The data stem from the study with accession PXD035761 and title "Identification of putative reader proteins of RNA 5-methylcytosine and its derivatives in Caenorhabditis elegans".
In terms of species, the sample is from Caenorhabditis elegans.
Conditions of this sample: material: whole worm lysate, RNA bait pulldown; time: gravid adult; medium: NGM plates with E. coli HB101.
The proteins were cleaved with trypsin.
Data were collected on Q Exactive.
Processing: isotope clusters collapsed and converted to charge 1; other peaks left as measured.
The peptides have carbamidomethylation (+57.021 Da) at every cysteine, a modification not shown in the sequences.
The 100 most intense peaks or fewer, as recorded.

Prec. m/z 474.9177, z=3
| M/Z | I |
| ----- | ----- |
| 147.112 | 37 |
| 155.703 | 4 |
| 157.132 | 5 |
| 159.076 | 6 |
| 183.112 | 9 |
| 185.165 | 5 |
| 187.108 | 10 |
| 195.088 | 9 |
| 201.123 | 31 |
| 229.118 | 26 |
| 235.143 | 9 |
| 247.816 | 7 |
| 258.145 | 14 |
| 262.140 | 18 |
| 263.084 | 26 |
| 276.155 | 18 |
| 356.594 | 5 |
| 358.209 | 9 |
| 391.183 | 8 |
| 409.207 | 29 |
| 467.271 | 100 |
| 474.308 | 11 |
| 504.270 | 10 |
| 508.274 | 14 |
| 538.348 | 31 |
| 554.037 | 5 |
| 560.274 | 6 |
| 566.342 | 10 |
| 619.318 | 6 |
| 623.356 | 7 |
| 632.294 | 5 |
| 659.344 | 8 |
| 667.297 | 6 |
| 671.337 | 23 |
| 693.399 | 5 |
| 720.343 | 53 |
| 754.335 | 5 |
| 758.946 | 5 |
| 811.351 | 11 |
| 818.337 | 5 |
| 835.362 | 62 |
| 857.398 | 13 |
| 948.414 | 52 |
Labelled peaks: 147.112 is y1, 262.140 is y2, 409.207 is y3, 508.274 is y4, 671.337 is y5, 857.398 is y7, 467.271 is b5, 566.342 is b6, 623.356 is b7
Proposed peptide: RVGPGVGEYVFDK
Assignment confidence: 99%
Chemical formula: C65H99N17O19; Mass error: +0.7 ppm; Share of listed intensity explained: 34%; Bonds covered: 8 of 12; From protein: Ferritin (ftn-2, Q9TYS3); Location: 153-165